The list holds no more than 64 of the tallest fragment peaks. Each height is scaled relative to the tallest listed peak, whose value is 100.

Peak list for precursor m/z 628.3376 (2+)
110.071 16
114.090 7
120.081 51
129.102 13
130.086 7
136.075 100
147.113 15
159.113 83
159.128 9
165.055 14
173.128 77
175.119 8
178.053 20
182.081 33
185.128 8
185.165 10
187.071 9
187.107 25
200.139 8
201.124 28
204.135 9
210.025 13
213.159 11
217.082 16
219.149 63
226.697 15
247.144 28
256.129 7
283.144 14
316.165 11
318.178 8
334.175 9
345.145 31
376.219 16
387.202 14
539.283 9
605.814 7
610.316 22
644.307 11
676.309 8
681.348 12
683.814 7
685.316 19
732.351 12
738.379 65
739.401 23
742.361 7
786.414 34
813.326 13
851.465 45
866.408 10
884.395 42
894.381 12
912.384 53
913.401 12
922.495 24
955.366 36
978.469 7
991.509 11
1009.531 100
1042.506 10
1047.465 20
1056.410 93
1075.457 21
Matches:
1. VFSALGAAYGTAK - 0.99
Mods: none | Molecular formula: C58H90N14O17 | Precursor error: -0.2 ppm | Bond coverage: 9 of 12 | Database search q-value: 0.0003 | Protein match: V-type proton ATPase 16 kDa proteolipid subunit c (ATP6V0C, P27449) | Location: 24-36 | Protein's organism: Homo sapiens | Measured neutral mass: 1254.661 Da | Order taken from the database: V1-F2, G10-A12
Interpreted peaks:
110.071 16 none
114.090 7 none
120.081 51 imm(F)
129.102 13 y1-H2O
130.086 7 y1-NH3
136.075 100 imm(Y)
147.113 15 y1
159.113 83 none
159.128 9 none
165.055 14 none
173.128 77 none
175.119 8 none
178.053 20 none
182.081 33 none
185.128 8 internal AL
185.165 10 none
187.071 9 none
187.107 25 none
200.139 8 y2-H2O
201.124 28 y2-NH3
204.135 9 none
210.025 13 none
213.159 11 none
217.082 16 none
219.149 63 a2
226.697 15 none
247.144 28 b2
256.129 7 none
283.144 14 none
316.165 11 b3-H2O
318.178 8 none
334.175 9 b3
345.145 31 none
376.219 16 y4
387.202 14 b4-H2O
539.283 9 y5
605.814 7 none
610.316 22 y6
644.307 11 none
676.309 8 none
681.348 12 y7
683.814 7 none
685.316 19 none
732.351 12 none
738.379 65 y8
739.401 23 none
742.361 7 none
786.414 34 none
813.326 13 none
851.465 45 y9
866.408 10 none
884.395 42 none
894.381 12 none
912.384 53 none
913.401 12 none
922.495 24 y10
955.366 36 none
978.469 7 none
991.509 11 y11-H2O
1009.531 100 y11
1042.506 10 none
1047.465 20 none
1056.410 93 none
1075.457 21 none

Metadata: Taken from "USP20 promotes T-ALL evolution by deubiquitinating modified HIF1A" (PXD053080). Source species: Homo sapiens. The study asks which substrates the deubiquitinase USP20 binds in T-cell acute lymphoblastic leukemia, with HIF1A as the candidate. Proteolytic enzyme: trypsin. The mass spectrometer was Orbitrap Exploris 480. These are deconvoluted peaks, so an ion of higher charge, the precursor included, can appear at its 1+ m/z.